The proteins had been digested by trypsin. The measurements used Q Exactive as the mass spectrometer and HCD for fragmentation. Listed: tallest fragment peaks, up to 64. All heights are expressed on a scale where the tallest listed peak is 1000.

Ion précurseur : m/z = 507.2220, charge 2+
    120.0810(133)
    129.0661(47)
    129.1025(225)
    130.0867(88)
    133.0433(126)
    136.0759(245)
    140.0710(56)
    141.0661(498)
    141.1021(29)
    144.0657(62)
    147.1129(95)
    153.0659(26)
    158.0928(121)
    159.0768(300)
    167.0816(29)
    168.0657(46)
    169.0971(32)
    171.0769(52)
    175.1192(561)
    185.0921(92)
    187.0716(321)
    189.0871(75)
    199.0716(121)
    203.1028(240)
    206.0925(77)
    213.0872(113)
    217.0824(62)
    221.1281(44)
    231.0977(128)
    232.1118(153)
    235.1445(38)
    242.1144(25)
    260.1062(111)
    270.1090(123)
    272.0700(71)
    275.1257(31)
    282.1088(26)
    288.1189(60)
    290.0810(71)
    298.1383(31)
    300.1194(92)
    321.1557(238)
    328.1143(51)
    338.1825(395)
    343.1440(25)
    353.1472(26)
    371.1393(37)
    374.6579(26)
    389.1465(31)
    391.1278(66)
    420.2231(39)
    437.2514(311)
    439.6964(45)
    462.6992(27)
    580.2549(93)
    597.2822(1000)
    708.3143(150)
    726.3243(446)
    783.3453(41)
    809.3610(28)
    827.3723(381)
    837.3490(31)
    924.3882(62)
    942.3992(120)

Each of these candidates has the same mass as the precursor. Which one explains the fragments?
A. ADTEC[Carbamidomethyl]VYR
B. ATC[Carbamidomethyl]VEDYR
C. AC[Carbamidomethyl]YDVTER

Final answer: A, ADTEC[Carbamidomethyl]VYR.

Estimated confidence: firm
Ions assigned: 597.2822 [y4]; 175.1192 [y1]; 726.3243 [y5]; 338.1825 [y2]; 827.3723 [y6]; 187.0716 [b2]; 437.2514 [y3]; 159.0768 [a2]; 136.0759 [Imm-Y]; 203.1028 [int(TE-CO)]; 321.1557 [y2-NH3]; 232.1118 [int(C[Carbamidomethyl]V-CO)]; 708.3143 [y5-H2O]; 231.0977 [int(TE)]; 133.0433 [Imm-C(cam)]; 270.1090 [b3-H2O]; 199.0716 [int(DT-H2O)]; 158.0928 [y1-NH3]; 942.3992 [y7]; 213.0872 [int(TE-H2O)]; 260.1062 [int(C[Carbamidomethyl]V)]; 580.2549 [y4-NH3]; 189.0871 [int(DT-CO)]; 272.0700 [int(EC[Carbamidomethyl]-H2O)]; 290.0810 [int(EC[Carbamidomethyl])]; 391.1278 [int(TEC[Carbamidomethyl])]; 217.0824 [int(DT)]; 924.3882 [y7-H2O]; 288.1189 [b3]; 420.2231 [y3-NH3]; 371.1393 [int(EC[Carbamidomethyl]V-H2O)]; 389.1465 [int(EC[Carbamidomethyl]V)]; 809.3610 [y6-H2O]; 462.6992 [y7-H2O++]